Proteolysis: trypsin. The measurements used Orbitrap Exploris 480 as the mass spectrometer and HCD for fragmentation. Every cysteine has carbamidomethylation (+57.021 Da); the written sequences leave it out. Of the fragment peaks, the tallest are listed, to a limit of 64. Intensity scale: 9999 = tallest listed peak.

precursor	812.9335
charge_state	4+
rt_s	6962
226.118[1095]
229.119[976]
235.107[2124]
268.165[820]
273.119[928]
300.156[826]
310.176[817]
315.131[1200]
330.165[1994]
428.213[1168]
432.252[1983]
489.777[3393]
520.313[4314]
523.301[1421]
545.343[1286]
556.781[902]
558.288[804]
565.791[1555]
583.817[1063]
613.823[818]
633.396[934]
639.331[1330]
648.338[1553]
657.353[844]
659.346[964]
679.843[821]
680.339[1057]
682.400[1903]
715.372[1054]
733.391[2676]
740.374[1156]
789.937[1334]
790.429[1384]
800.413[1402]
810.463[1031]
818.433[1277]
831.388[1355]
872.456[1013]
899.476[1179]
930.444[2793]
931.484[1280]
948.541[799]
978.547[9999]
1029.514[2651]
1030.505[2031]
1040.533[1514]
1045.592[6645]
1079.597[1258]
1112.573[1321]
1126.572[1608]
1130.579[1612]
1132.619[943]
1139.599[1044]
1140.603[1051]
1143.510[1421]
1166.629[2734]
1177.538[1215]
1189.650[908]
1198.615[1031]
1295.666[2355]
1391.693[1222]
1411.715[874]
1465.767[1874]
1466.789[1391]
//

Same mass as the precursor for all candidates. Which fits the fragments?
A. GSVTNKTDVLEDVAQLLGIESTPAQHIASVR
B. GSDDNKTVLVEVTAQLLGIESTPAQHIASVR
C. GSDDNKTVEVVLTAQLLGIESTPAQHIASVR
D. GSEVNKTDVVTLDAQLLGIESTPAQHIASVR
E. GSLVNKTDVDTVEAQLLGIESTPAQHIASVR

D (GSEVNKTDVVTLDAQLLGIESTPAQHIASVR).

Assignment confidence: 0.99
Peak annotations: 229.119 internal-EV | 300.156 internal-LDA | 315.131 internal-DAQ | 330.165 internal-TLD | 428.213 internal-LDAQ | 432.252 y4 | 489.777 y9++ | 545.343 y5 | 556.781 b11-H2O++ | 565.791 b11++ | 583.817 y11++ | 613.823 b12-NH3++ | 639.331 y12-H2O++ | 648.338 y12++ | 679.843 b13++ | 680.339 b13++ isotope | 682.400 y6 | 715.372 b14++ | 733.391 y14++ | 789.937 y15++ | 810.463 y7 | 831.388 b8 | 930.444 b9 | 978.547 y9 | 1029.514 b10 | 1079.597 y10 | 1112.573 b11-H2O | 1130.579 b11 | 1166.629 y11 | 1295.666 y12 | 1411.715 b14-H2O | 1465.767 y14
Looks chimeric with: EPNDPAWYGLVAPAGTPDDVINK (3+), giving 800.413 y7 | 1126.572 y11 | 1143.510 b10 | 1466.789 y15